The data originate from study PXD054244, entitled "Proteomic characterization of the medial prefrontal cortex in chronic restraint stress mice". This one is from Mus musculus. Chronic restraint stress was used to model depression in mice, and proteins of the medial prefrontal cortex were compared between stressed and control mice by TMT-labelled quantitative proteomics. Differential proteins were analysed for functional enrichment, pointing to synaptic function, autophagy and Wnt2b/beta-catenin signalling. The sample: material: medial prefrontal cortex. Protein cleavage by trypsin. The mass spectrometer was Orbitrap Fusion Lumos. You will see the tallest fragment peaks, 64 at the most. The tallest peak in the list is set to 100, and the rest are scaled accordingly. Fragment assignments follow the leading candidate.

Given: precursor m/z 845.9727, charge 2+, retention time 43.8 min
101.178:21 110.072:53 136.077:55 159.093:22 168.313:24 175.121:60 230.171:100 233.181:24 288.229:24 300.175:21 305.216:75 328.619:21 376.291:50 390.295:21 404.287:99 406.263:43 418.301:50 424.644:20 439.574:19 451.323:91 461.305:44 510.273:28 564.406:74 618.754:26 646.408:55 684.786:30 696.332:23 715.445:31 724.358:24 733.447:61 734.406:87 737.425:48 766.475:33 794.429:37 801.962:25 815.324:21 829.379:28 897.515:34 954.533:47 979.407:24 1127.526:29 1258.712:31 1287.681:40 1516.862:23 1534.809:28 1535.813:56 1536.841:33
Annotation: cleaved tag = 305.216; a1 = 376.291; b1 = 404.287; y1 = 451.323; b2 = 461.305; y2 = 564.406; b4 = 737.425; y4 = 766.475; b5 = 794.429; y5 = 897.515; y6 = 954.533; b8 = 1127.526; y9 = 1287.681
Shortlist: {"(+304.21)-VGFEGMSDLK(+304.21)": "confident, 99%"}
Mods: a TMTpro tag on the N-terminus and a TMTpro tag on K10
Elemental formula: C63[13C]14H125N13[15N]4O22S
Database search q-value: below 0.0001
Source protein: E3 ubiquitin-protein ligase MIB1 (Mib1, Q80SY4)
Protein positions: 207-216
Precursor neutral mass: 1689.931 Da
Residues the ladder does not order: F3-E4, S7-D8